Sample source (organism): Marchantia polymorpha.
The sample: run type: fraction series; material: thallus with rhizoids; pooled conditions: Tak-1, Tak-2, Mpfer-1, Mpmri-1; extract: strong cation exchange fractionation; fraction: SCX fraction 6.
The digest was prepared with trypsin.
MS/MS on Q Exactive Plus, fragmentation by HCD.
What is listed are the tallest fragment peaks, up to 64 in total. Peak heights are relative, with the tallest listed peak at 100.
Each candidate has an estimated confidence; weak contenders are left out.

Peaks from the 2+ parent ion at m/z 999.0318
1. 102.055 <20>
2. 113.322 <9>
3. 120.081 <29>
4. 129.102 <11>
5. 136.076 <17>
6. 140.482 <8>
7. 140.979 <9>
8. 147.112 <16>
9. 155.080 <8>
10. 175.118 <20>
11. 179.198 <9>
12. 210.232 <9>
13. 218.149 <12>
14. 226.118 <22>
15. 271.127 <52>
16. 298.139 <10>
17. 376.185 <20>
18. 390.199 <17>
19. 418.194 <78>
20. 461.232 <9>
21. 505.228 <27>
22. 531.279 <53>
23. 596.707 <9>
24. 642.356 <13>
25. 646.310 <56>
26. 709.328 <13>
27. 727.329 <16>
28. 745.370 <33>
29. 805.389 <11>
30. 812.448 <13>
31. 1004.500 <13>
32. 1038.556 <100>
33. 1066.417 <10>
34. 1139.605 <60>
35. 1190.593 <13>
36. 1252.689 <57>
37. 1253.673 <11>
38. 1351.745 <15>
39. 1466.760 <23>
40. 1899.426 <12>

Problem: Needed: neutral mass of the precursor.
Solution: Computed: 1996.049 Da. Method: (m/z − 1.00728) × 2.

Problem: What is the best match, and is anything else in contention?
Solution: [Acetyl]-VEFLDVLTPEGLHTGLSK
Confidence: 99%

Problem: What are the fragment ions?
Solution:
  102.055 imm(E)
  120.081 imm(F)
  129.102 y1-H2O
  147.112 y1
  271.127 b2
  376.185 int. FLD
  390.199 a3
  418.194 b3
  505.228 int. EFLD
  531.279 b4
  642.356 y6
  646.310 b5
  745.370 b6
  812.448 y8
  1038.556 y10
  1139.605 y11
  1252.689 y12
  1351.745 y13
  1466.760 y14

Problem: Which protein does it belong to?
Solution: Nudix hydrolase domain-containing protein (AXG93_441s1110, A0A176W2U2), residues 2 to 19 (shared; other genes: 1).

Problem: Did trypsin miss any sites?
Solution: Missed sites: 0.

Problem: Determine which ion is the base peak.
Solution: m/z 1038.556 is identified as y10, representing the last 10 residues (PEGLHTGLSK), charge 1+.